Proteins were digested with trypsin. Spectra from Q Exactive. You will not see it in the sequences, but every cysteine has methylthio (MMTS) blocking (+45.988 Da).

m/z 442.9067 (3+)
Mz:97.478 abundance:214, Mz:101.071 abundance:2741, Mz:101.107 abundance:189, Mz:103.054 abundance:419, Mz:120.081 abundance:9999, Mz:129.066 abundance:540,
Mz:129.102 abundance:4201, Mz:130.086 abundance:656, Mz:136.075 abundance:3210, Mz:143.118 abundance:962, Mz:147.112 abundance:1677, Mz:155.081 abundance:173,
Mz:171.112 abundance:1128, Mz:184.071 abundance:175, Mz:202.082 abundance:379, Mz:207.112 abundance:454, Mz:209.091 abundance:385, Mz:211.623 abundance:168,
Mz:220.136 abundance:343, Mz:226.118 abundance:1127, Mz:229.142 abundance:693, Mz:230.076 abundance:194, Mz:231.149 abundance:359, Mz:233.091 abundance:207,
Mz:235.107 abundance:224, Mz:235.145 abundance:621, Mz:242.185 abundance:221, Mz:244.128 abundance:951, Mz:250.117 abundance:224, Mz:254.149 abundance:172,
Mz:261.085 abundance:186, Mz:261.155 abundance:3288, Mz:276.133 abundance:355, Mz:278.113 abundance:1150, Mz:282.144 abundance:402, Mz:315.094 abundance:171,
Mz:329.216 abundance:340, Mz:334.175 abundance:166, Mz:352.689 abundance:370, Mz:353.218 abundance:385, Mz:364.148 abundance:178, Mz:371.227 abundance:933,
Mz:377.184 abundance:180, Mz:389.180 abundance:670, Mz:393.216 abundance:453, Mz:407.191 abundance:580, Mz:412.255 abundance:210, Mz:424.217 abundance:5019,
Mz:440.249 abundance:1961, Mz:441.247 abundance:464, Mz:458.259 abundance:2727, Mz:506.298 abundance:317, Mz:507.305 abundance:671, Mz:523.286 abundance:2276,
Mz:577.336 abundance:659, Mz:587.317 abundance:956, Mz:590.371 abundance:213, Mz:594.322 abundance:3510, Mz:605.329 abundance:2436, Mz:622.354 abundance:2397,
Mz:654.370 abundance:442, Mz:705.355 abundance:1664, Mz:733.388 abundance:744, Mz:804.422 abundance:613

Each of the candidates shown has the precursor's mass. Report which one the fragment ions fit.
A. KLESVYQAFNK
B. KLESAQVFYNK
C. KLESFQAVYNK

C: KLESFQAVYNK.

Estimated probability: 99%
Fragment annotation: Imm-Q at 101.07; a1+ at 101.11; Imm-F at 120.08; y1-H2O+ at 129.10; y1-NH3+ at 130.09; Imm-Y at 136.08; internal AV-CO at 143.12; y1+ at 147.11; internal AV at 171.11; internal SF-CO at 207.11; internal SF at 235.11; b2+ at 242.19; y2-NH3+ at 244.13; internal YN-CO at 250.12; y2+ at 261.16; internal FQ at 276.13; internal YN at 278.11; internal AVY at 334.18; b3-H2O+ at 353.22; internal ESF at 364.15; b3+ at 371.23; internal VYN at 377.18; y3-NH3+ at 407.19; y3+ at 424.22; b4-H2O+ at 440.25; b4+ at 458.26; y4+ at 523.29; a5+ at 577.34; b5-H2O+ at 587.32; y5+ at 594.32; b5+ at 605.33; y6-NH3+ at 705.36; b6+ at 733.39; b7+ at 804.42